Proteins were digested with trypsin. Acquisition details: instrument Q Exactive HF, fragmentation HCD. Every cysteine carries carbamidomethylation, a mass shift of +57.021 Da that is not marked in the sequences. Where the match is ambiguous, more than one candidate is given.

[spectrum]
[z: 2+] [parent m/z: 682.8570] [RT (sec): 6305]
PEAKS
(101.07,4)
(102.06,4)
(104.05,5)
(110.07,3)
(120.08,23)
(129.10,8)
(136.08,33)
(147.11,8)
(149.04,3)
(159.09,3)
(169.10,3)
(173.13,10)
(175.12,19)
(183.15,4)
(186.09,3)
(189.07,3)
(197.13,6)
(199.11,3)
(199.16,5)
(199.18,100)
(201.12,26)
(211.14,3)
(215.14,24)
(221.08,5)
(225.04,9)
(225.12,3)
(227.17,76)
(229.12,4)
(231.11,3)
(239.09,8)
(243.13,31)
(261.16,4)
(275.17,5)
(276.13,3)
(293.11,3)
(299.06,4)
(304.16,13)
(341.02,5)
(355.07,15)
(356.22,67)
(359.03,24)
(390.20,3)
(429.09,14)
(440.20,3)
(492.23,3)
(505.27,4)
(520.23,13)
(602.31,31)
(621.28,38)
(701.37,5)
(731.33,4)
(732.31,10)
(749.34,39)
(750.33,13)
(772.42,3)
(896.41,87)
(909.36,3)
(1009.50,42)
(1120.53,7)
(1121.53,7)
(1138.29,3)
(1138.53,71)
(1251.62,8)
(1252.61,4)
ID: ILEIFQTSEER - very high, 99%
Monoisotopic mass: 1363.6983 Da
Mass error: +0.8 ppm
Share of listed intensity explained: 70%
Cleavages seen: 9 of 10
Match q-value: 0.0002
Measured neutral mass: 1363.699 Da
Explained peaks: 199.18 = a2; 896.41 = y7; 227.17 = b2; 1138.53 = y9; 356.22 = b3; 1009.50 = y8; 749.34 = y6; 621.28 = y5; 243.13 = int LE; 215.14 = int LE-CO; 120.08 = imm F; 175.12 = y1; 520.23 = y4; 304.16 = y2; 732.31 = y6-NH3; 1251.62 = y10; 1121.53 = y9-H2O isotope; 1120.53 = y9-H2O; 261.16 = int IF; 102.06 = imm E; 101.07 = imm Q; 731.33 = y6-H2O; 440.20 = y7-NH3++; 276.13 = int FQ; 390.20 = int EIF; 225.12 = int LE-H2O